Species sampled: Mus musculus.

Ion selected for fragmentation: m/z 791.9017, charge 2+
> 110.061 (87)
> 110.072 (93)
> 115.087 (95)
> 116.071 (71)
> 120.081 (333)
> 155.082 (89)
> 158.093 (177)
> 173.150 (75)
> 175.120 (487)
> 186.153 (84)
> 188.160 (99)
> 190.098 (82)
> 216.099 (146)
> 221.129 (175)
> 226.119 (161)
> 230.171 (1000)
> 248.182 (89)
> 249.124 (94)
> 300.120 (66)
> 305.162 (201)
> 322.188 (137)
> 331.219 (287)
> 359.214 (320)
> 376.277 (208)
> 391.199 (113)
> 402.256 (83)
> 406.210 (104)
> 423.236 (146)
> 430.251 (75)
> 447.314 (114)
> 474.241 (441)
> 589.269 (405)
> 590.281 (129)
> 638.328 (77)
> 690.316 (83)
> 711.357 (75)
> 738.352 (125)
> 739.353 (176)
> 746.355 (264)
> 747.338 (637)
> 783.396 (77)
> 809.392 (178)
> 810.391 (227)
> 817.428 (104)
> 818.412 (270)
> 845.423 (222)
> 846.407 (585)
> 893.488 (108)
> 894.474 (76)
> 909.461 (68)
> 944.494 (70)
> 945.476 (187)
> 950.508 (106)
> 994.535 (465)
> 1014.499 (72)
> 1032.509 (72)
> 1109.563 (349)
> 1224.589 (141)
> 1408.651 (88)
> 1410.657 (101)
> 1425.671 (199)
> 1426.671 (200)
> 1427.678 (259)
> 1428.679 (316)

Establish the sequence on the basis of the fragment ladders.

Precursor neutral mass is 1581.789 Da (m/z 791.9017, charge state 2+).

y ions in order from the C-terminus, measured from water plus a proton (19.018):
y1 175.120: +156.102 = R
y2 322.188: +147.068 = F
y3 423.236: +101.048 = T
y5 638.328: +215.092 = a gap that fits N + T, or Q + S (order open)
y 893.488: +255.160 = a gap that fits R + V (order open)
y 994.535: +101.047 = T
y 1109.563: +115.028 = maybe D
y 1224.589: +115.026 = maybe D
MH+ - last y ion: 358.21 = E with the terminal +229.16

Series: b; read from: N-terminus; start: a proton (1.007):
b1 359.214: +358.207 = E with the terminal +229.16
b2 474.241: +115.027 = maybe D
b3 589.269: +115.028 = maybe D
b4 690.316: +101.047 = T
b5 747.338: +57.022 = G
b6 846.407: +99.069 = V
b7 945.476: +99.069 = V
b8 1032.509: +87.033 = S

b 1032.509 plus y 423.236 differs from the neutral mass plus two protons by 128.06 = Q

Reading, N- to C-terminus: (+229.16)-E<115.027><115.028>TGVVSQTFR (unresolved stretches are given as masses).

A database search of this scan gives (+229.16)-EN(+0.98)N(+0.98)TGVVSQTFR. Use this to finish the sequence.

Gap 115.027 -> N(+0.98) (115.027)
Gap 115.028 -> N(+0.98) (115.027)
The whole peptide comes to 1581.784 Da, against 1581.789 measured.

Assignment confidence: 0.99
Explained peaks: 120.081 = imm(F), 158.093 = y1-NH3, 175.120 = y1, 216.099 = int SQ, 221.129 = int TF-CO, 230.171 = intact tag, 249.124 = int TF, 305.162 = y2-NH3, 322.188 = y2, 331.219 = a1, 359.214 = b1, 406.210 = y3-NH3, 423.236 = y3, 474.241 = b2, 589.269 = b3, 590.281 = b3 13C, 638.328 = y5, 690.316 = b4, 747.338 = b5, 783.396 = precursor-NH3^2, 818.412 = a6, 846.407 = b6, 893.488 = y8, 945.476 = b7, 994.535 = y9, 1014.499 = b8-H2O, 1032.509 = b8, 1109.563 = y10, 1224.589 = y11